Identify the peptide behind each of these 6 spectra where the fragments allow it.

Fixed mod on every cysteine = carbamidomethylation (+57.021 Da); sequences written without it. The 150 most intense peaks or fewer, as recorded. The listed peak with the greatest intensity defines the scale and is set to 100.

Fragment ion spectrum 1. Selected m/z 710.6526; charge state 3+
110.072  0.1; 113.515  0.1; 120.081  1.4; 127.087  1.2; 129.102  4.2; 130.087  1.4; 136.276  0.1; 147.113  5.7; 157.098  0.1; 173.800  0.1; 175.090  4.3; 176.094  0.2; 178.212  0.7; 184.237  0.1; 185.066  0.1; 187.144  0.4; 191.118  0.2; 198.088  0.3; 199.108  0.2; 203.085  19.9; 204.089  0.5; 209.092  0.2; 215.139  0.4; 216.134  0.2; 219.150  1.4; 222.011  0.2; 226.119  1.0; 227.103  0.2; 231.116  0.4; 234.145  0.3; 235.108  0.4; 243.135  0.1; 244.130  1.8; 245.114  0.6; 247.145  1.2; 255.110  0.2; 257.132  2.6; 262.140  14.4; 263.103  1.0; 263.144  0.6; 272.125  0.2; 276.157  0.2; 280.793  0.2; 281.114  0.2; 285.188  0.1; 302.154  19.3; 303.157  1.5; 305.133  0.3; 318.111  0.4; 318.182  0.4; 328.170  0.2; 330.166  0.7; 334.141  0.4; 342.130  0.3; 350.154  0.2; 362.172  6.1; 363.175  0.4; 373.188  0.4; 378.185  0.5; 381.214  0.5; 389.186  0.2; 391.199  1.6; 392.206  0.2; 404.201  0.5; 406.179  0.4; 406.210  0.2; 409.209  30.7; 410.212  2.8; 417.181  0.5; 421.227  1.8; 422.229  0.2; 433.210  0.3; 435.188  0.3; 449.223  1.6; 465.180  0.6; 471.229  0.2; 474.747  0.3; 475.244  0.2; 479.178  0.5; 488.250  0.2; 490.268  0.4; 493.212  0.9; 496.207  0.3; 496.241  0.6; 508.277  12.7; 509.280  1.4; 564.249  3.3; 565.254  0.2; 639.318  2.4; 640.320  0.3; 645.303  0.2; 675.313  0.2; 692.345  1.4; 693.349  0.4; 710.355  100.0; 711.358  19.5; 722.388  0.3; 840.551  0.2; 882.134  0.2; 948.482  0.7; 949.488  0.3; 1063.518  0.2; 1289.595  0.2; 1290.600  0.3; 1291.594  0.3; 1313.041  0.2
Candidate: not identified

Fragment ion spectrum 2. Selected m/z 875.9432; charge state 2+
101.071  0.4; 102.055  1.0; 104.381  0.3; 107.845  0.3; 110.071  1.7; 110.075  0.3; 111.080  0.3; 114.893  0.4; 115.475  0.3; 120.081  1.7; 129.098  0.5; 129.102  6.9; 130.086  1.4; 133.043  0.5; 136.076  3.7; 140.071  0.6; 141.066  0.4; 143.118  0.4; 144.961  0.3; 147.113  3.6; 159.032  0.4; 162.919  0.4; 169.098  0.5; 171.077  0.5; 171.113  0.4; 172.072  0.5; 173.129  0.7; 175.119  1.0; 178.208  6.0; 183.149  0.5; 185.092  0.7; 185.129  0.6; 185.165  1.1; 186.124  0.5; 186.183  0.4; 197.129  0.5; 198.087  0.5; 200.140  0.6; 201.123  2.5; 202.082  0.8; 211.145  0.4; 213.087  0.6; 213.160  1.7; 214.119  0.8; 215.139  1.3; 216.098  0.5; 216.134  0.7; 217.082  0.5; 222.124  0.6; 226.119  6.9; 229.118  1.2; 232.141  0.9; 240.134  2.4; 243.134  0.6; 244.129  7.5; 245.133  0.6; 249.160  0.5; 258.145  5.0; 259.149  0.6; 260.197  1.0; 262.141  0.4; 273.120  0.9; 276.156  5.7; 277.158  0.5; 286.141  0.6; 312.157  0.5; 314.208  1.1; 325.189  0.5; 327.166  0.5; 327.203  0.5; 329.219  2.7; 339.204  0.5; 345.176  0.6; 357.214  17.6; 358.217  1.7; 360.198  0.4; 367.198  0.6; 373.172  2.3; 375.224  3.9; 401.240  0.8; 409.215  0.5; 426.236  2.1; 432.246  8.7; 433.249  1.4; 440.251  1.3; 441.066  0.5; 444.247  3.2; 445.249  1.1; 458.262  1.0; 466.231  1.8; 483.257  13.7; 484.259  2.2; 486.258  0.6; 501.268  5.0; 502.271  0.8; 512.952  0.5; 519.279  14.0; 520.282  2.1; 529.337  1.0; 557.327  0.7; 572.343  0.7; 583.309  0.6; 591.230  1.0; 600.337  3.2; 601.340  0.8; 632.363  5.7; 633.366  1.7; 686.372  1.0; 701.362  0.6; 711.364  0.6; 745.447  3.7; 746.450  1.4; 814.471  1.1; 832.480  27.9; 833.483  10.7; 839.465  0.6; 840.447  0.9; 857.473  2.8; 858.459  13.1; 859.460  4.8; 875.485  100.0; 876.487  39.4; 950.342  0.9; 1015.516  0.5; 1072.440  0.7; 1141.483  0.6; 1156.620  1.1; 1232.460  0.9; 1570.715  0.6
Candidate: unidentified

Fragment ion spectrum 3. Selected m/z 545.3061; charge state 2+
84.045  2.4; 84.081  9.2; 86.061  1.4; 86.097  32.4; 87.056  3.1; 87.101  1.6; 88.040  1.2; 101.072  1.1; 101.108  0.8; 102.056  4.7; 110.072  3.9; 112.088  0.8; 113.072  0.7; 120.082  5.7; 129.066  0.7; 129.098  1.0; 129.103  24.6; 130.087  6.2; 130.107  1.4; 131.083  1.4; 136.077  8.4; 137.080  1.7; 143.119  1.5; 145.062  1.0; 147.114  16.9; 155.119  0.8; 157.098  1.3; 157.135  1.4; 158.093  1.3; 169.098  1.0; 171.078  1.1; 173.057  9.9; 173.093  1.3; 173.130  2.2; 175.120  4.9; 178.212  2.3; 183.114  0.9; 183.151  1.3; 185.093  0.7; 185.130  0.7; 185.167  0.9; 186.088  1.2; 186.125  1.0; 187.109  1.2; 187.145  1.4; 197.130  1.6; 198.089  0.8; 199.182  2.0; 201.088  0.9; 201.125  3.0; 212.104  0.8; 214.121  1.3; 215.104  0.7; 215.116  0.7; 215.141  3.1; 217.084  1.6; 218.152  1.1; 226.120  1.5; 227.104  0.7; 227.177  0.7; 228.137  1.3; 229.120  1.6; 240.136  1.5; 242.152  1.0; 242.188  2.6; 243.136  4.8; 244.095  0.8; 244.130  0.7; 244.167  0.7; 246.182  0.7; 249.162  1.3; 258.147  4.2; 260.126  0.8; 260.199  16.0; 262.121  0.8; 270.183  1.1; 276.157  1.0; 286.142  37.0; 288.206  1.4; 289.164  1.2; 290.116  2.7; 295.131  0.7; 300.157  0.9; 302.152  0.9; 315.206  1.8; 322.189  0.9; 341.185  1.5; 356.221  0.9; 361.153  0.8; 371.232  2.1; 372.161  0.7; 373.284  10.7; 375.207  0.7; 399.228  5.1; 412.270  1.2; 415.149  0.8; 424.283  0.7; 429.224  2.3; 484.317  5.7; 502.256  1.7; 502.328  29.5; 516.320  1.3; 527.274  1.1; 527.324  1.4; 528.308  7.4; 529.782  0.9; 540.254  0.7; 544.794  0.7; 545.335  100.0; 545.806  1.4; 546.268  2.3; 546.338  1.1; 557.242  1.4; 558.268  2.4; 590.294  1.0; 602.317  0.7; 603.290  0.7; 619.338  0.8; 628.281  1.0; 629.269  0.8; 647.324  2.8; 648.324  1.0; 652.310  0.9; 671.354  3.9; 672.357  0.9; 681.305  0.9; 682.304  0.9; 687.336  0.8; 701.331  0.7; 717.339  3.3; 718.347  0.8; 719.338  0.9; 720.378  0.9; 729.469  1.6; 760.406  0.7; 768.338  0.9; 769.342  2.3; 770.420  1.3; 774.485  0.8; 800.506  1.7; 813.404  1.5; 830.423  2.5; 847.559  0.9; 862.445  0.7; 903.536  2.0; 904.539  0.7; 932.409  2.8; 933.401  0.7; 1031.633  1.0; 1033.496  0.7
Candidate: no reliable match

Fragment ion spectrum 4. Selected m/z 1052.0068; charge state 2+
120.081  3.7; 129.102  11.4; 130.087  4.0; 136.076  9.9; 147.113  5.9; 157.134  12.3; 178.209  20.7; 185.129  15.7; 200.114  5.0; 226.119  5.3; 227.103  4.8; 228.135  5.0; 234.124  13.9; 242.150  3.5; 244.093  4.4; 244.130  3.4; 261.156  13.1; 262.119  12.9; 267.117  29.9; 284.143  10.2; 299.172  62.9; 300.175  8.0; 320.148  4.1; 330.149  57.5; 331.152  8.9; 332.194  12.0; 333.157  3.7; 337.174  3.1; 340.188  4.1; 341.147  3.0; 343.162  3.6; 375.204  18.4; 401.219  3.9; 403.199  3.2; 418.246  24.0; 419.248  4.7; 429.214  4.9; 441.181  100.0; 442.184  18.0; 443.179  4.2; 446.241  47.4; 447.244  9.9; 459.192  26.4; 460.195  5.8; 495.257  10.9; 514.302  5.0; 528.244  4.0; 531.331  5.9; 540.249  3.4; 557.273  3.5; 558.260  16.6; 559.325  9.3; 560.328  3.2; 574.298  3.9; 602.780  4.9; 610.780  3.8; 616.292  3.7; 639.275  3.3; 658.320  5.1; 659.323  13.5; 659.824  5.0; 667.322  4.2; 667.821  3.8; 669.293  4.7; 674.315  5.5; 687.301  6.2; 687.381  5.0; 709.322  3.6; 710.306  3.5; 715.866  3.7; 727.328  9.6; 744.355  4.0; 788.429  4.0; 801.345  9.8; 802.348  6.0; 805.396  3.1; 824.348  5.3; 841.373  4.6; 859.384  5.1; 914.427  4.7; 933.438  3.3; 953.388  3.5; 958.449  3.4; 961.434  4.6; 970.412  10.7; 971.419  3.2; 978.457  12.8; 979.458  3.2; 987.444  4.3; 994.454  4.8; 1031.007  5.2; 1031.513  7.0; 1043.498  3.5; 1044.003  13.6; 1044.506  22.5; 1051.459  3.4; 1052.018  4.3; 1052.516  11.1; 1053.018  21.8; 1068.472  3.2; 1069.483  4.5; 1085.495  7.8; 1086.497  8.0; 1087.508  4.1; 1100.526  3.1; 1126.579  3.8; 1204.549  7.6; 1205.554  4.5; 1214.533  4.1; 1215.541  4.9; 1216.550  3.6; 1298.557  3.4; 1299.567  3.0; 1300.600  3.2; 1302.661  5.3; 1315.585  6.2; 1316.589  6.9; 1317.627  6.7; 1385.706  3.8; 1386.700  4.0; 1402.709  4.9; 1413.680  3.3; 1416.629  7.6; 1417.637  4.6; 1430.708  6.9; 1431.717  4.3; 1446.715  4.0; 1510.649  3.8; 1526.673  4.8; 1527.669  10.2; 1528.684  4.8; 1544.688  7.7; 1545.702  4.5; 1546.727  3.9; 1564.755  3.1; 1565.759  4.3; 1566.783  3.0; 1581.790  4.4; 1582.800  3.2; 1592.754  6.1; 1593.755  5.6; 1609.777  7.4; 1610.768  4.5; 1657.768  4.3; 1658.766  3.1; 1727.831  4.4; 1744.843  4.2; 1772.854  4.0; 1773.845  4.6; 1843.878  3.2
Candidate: unknown

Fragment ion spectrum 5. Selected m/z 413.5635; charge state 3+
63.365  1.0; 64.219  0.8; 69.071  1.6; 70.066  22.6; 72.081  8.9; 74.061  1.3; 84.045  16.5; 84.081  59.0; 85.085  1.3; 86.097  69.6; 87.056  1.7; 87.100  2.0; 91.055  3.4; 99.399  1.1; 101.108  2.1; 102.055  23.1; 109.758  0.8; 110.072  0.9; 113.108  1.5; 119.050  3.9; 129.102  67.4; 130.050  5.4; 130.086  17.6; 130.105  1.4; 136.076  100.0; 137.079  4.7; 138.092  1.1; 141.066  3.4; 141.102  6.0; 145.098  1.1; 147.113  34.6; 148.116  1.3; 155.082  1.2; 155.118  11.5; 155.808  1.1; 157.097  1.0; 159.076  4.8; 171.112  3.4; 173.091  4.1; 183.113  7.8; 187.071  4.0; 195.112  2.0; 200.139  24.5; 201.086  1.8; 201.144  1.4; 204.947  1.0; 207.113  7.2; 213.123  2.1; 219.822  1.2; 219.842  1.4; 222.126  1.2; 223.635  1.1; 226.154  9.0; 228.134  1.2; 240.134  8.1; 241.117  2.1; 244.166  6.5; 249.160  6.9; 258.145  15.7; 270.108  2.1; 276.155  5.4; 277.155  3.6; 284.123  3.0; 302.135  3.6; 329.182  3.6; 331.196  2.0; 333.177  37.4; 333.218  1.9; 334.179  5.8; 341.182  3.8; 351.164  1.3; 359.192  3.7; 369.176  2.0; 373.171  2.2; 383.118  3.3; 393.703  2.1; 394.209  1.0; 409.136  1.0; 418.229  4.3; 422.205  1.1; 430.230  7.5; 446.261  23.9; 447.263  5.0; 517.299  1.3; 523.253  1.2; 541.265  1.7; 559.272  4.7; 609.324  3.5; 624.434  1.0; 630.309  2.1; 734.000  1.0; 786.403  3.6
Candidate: (ac)-KSLT(ph)KLLAN(deam)K
Match probability: 0.85
Other candidates: K(ac)SLT(ph)KLLAN(deam)K, probability 0.10
Theoretical neutral mass: 1237.6683 Da
Peak labels for the leading candidate:
86.097: immonium L/I
129.102: y1-H2O
84.081: immonium K-NH3
333.177: y3
147.113: y1
446.261: y4
130.086: y1-NH3
258.145: b2
240.134: b2-H2O
334.179: y3 iso1
447.263: y4 iso1
171.112: b1
241.117: b2-NH3
101.108: immonium K
87.100: immonium L/I iso1
130.105: y1-H2O iso1
148.116: y1 iso1
85.085: immonium K-NH3 iso1
74.061: y1++
223.635: y4++

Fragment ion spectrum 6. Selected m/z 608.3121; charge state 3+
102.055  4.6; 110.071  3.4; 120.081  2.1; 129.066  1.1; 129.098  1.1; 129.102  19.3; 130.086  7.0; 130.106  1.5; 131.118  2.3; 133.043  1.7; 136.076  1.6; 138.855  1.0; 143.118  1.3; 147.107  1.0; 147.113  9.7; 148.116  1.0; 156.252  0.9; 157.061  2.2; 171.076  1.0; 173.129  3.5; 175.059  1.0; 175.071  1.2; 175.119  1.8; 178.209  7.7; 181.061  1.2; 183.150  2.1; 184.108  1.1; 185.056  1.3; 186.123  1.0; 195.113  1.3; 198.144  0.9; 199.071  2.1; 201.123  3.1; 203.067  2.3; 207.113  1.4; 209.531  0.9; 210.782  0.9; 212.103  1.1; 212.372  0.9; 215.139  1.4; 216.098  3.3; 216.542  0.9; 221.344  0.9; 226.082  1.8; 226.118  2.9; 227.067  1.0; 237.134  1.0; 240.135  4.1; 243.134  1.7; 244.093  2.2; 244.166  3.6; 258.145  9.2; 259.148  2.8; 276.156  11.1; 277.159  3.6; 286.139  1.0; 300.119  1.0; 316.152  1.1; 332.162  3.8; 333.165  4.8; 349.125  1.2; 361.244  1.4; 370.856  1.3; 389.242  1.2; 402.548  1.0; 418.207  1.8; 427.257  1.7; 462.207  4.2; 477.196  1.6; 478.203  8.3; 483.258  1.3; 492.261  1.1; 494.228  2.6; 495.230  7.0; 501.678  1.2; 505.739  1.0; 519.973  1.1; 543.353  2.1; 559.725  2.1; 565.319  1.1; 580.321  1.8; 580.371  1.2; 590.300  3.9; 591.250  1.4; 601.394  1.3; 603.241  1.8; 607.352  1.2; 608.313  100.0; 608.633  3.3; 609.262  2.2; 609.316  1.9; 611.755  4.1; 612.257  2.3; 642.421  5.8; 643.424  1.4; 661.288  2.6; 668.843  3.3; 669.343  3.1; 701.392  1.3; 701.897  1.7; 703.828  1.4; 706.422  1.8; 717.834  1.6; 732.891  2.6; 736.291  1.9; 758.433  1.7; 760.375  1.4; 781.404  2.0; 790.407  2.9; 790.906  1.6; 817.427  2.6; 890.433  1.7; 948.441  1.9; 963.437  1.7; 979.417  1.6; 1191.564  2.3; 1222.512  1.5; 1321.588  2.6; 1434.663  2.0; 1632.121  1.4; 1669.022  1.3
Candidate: no peptide assigned

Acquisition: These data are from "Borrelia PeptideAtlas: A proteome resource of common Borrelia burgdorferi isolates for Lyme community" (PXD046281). Taxonomy: Borreliella burgdorferi. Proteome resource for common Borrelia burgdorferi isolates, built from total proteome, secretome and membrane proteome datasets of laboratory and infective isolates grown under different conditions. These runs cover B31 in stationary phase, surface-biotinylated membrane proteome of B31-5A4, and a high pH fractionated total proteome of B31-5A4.